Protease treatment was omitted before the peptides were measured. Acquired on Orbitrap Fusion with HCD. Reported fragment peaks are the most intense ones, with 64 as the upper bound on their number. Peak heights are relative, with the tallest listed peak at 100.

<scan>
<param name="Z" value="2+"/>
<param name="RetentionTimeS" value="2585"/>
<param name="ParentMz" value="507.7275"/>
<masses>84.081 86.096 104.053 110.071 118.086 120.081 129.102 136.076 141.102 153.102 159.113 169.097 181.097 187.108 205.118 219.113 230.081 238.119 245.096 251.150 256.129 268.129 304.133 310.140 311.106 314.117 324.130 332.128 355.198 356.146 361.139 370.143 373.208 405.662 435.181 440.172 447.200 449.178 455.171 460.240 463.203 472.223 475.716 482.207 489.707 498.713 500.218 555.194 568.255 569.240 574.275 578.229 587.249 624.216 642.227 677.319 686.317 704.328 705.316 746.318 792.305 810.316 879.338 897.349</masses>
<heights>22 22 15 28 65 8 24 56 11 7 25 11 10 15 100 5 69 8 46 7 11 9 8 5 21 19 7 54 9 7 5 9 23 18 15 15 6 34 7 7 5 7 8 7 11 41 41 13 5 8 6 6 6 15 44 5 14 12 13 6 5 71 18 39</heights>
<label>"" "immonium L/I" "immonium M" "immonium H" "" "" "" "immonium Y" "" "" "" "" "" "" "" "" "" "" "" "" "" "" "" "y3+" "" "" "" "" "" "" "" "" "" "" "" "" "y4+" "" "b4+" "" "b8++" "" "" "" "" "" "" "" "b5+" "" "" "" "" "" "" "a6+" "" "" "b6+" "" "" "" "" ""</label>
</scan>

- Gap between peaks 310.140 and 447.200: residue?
  Gap of 137.060 observed, consistent with residue mass 137.059 for histidine (H).

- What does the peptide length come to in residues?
  9 residues long.

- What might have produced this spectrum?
  #1 MGEHIHYGA [0.90]

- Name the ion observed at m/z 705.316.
  Identity of m/z 705.316: b6+ - the first 6 residues (MGEHIH), charge 1+.